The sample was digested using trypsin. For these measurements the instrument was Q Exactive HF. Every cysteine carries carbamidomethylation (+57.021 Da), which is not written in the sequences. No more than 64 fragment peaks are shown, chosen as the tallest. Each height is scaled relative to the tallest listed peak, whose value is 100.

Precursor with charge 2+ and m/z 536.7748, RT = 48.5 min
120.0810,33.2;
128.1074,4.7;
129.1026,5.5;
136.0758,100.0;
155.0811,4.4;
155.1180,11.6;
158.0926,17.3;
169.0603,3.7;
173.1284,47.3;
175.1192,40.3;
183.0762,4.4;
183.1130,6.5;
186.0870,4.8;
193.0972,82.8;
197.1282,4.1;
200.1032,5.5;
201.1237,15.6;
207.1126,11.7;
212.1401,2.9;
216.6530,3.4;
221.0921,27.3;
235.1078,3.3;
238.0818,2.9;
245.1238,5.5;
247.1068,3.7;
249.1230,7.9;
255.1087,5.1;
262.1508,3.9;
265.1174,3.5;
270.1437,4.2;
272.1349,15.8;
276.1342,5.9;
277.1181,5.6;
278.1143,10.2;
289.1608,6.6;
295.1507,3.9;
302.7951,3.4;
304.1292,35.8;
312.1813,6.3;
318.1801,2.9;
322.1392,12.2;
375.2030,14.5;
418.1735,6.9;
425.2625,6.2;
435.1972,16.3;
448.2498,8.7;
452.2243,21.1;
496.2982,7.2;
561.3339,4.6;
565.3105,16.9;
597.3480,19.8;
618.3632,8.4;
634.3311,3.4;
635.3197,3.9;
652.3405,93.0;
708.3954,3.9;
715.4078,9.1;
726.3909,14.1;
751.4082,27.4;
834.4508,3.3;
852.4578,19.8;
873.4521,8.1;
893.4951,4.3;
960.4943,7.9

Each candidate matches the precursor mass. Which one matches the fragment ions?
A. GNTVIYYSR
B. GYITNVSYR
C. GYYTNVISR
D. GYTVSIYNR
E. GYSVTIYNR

Answer: D
Matched b and y ions: 2 for A, 3 for B, 4 for C, 9 for D and 6 for E.

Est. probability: 99%
Annotation:
136.0758  Imm-Y
158.0926  y1-NH3
175.1192  y1
193.0972  a2
221.0921  b2
247.1068  internal-YT-H2O
265.1174  internal-YT
272.1349  y2-NH3
278.1143  internal-YN
289.1608  y2
304.1292  b3-H2O
322.1392  b3
435.1972  y3-NH3
452.2243  y3
565.3105  y4
634.3311  y5-H2O
635.3197  y5-NH3
652.3405  y5
751.4082  y6
834.4508  y7-H2O
852.4578  y7
Probable second peptide in the scan: LSFETAIHR (2+, m/z 537.29): b2 201.1237, y3 425.2625, y4 496.2982, y5 597.3480, y6 726.3909, y7 873.4521, y8 960.4943